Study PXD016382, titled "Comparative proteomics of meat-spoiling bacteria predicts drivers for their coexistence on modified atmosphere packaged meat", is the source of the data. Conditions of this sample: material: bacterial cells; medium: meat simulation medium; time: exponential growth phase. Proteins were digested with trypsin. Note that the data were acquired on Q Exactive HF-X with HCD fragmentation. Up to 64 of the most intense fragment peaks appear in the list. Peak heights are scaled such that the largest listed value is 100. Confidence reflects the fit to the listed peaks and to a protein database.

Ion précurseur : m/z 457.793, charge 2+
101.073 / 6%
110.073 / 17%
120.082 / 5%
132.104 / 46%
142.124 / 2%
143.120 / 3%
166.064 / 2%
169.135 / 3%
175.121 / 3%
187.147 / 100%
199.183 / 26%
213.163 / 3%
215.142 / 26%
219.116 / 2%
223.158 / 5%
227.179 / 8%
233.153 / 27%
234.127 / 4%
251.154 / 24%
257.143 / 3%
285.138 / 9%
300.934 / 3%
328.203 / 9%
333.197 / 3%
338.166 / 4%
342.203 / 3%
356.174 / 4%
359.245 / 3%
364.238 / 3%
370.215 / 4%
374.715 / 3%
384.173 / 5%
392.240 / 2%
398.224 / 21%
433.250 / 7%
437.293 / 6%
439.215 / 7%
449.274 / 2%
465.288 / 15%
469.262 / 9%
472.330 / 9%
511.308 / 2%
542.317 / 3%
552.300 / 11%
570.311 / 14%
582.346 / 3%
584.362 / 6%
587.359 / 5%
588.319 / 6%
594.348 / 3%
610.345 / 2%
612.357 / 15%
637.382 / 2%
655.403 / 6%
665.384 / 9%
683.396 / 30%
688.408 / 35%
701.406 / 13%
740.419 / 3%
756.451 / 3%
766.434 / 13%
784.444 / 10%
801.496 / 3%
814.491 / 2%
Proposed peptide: LITDIIAR, 90%
Molecular formula: C41H75N11O12
Theoretical neutral mass: 913.5597 Da
Matched intensity: 14%
Peptide ends: one end was not made by the enzyme
Assignments:
y6 688.408
a2 199.183
y4 472.330
b2 227.179
y5 587.359
y3 359.245
y7 801.496
y1 175.121